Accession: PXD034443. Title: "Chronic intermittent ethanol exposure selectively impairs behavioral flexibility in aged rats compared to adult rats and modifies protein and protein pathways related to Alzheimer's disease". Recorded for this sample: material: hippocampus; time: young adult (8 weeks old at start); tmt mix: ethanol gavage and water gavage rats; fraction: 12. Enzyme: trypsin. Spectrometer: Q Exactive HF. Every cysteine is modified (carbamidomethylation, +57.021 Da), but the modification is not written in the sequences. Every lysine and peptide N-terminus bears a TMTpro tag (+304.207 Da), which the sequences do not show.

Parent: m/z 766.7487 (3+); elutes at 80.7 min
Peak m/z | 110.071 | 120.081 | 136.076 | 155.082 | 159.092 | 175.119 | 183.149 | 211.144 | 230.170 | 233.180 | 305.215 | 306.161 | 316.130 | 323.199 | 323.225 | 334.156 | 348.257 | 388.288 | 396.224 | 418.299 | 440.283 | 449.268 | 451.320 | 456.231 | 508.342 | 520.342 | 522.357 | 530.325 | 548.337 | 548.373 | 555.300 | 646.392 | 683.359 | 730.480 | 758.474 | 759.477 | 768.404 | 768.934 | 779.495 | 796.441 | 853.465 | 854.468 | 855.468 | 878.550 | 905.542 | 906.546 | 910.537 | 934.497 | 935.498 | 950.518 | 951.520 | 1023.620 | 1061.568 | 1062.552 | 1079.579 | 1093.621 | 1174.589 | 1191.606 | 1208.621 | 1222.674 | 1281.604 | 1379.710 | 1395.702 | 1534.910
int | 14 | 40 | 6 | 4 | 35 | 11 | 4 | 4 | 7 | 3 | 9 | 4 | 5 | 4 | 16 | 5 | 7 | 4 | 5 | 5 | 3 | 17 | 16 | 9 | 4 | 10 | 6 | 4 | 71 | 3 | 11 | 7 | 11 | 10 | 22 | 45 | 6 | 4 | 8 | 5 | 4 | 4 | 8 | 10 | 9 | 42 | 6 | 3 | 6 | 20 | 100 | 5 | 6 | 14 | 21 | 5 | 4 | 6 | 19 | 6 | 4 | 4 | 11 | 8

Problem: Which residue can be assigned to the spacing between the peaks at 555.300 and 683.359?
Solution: The separation is 128.059, consistent with glutamine (Q) at residue mass 128.059.

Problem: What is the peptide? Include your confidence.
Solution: GSVPLFWEQPGLQVGSHR
Confidence: 0.99
Alternative assignments: none found

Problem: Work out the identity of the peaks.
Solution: [(175.119, "y1 +R"), (456.231, "y4 +GSH"), (555.300, "y5 +V"), (683.359, "y6 +Q"), (796.441, "y7 +L"), (853.465, "y8 +G"), (950.518, "y9 +P"), (449.268, "b2 +GS"), (548.337, "b3 +V"), (758.474, "b5 +PL"), (905.542, "b6 +F"), (530.325, "b3-H2O"), (520.342, "a3"), (730.480, "a5"), (396.224, "internal-QPGL"), (110.071, "imm(H)"), (120.081, "imm(F)"), (159.092, "imm(W)"), (305.215, "cleaved tag")]

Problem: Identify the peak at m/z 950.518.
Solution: At m/z 950.518 the ion is y9, which denotes the last 9 residues (PGLQVGSHR), charge 1+.